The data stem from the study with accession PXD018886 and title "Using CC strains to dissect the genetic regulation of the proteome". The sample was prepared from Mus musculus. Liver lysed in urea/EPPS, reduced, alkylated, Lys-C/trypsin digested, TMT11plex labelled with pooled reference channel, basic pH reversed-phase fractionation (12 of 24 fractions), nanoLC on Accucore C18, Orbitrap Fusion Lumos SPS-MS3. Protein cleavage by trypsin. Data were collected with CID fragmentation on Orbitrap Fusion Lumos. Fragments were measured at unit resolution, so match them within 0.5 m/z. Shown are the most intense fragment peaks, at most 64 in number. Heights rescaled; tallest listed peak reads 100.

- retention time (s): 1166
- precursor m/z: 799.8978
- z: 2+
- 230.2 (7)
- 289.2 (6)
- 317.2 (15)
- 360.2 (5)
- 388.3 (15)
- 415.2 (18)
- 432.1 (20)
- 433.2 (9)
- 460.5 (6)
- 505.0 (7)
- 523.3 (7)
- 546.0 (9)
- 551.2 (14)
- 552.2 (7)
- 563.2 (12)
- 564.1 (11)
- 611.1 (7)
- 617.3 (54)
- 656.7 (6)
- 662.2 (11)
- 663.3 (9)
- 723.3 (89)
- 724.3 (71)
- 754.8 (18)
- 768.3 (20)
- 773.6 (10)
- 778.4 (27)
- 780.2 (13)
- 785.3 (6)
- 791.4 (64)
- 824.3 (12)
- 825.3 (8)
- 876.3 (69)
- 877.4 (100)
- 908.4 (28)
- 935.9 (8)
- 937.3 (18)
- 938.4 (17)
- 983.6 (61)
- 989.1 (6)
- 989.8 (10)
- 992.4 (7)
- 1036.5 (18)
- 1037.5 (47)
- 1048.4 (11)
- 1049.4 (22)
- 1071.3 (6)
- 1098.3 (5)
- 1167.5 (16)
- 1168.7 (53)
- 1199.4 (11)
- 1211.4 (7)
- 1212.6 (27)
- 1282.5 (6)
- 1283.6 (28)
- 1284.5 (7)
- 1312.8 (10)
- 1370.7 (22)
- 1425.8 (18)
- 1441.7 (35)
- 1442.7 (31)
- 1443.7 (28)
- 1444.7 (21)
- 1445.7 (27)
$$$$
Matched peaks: 289.2 is a1; 317.2 is b1; 360.2 is a2; 388.3 is b2 or y6^2; 415.2 is y3-NH3; 432.1 is y3; 523.3 is a3; 546.0 is y4-NH3; 551.2 is b3; 563.2 is y4; 662.2 is y5; 723.3 is b5; 824.3 is b6; 825.3 is b6 M+1; 876.3 is y7; 937.3 is b7; 1036.5 is b8; 1048.4 is y9; 1167.5 is b9; 1211.4 is y10; 1282.5 is y11
Assignment: (+229.16)-SAYGDTIVMPC(+57.02)R
How sure: high, 99%
Modifications: a TMT 6/10/11-plex tag on the N-terminus and carbamidomethylation on C11
Theoretical neutral mass: 1597.7795 Da
Precursor mass error: +0.9 ppm
Intensity explained: 28%
Bonds covered: 8 of 11
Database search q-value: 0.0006
Protein match: CD166 antigen (Alcam, Q61490)
Neutral mass: 1597.781 Da
Cleavage: one end was not made by the enzyme
Order not shown by the fragments: G4-D5, P10-R12